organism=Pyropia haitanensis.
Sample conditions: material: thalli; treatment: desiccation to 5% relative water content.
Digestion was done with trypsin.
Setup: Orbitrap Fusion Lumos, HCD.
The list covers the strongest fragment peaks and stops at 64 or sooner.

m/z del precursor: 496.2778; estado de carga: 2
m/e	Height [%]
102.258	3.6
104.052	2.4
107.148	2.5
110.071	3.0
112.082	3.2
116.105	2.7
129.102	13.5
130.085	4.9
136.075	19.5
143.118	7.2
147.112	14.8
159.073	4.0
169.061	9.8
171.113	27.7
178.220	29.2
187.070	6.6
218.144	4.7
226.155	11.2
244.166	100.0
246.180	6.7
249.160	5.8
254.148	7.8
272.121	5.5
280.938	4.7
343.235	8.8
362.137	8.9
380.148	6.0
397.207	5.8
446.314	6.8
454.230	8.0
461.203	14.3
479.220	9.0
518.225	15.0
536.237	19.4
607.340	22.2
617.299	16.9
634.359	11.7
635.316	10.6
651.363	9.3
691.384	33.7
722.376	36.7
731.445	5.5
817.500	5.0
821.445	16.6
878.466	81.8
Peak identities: 129.10 is y1-H2O, 130.09 is y1-NH3, 136.08 is imm. Y, 143.12 is a2, 147.11 is y1, 171.11 is b2, 226.16 is y2-H2O, 244.17 is y2, 343.24 is y3, 362.14 is int DYT-H2O, 380.15 is int DYT, 607.34 is y5, 722.38 is y6, 821.45 is y7, 878.47 is y8
Best match: IGVDYTVPK
Reliability: almost certain
Modifications: none
Theoretical neutral mass: 990.5386 Da
Precursor error: +2.5 ppm
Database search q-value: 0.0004